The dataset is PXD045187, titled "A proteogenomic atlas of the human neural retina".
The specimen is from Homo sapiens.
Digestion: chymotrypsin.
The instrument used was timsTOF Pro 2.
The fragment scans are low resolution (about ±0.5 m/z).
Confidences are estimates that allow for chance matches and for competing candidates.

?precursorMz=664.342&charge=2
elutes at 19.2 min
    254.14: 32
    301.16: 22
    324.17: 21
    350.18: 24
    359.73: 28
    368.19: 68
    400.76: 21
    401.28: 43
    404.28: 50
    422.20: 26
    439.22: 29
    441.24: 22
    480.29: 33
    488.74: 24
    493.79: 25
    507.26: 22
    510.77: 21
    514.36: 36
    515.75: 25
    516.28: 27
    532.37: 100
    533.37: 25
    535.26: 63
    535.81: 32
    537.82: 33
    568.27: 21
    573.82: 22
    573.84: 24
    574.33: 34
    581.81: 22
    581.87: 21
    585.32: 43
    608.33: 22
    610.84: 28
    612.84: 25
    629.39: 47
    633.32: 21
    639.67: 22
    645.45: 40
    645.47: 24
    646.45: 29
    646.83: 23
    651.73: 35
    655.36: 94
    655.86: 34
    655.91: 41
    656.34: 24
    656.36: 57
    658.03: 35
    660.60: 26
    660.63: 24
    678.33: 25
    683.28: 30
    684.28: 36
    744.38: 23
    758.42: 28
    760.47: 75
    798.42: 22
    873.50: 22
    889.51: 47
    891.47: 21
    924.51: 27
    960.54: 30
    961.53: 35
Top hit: [Gln->pyro-Glu]-QAANAEDIKSGKL - 99%
Formula: C56H94N16O21
Monoisotopic mass: 1326.6779 Da
Backbone bonds with an ion: 7 of 12
Source protein: Nucleobindin-1 (NUCB1, Q02818)
Position in protein: 73-85
Species: Homo sapiens
Neutral mass: 1326.669 Da
Peak assignments:
- 254.14: b3
- 350.18: b4-H2O
- 368.19: b4
- 404.28: y4
- 422.20: b5-NH3
- 439.22: b5
- 532.37: y5
- 533.37: y5+i
- 537.82: y10(2+)
- 568.27: b6
- 645.45: y6
- 655.36: p-H2O(2+)
- 683.28: b7
- 760.47: y7
- 889.51: y8
- 924.51: b9
- 960.54: y9